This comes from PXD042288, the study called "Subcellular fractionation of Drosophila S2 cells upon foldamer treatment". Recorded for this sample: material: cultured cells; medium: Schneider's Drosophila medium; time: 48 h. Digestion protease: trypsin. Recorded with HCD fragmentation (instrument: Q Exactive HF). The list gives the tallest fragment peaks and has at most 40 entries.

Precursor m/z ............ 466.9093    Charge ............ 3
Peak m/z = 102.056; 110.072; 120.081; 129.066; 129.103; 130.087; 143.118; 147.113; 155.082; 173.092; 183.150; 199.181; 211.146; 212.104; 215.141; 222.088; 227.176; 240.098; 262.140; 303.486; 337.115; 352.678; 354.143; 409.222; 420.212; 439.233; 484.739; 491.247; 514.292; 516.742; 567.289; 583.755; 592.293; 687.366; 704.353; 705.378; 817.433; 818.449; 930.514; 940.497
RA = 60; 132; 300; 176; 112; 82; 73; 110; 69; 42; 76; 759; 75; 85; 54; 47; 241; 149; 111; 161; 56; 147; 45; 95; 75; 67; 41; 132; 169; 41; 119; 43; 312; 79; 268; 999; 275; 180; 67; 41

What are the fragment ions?
ion	m/z
y3 +YTR	439.23
y4 +Q	567.29
y5 +H	704.35
y5++	352.68
y6 +L	817.43
y6++	409.22
y7 +L	930.51
y8++ +P	514.29
b2-H2O	240.10
b3-H2O	354.14
a1	102.06
immonium H	110.07

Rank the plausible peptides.
EQNPLLHQYTR (99%)
Probably mixed in: LILTASADK (2+), giving y1 147.11, b2 227.18, y2 262.14, y4 420.21, y5 491.25, y6 592.29, y7 705.38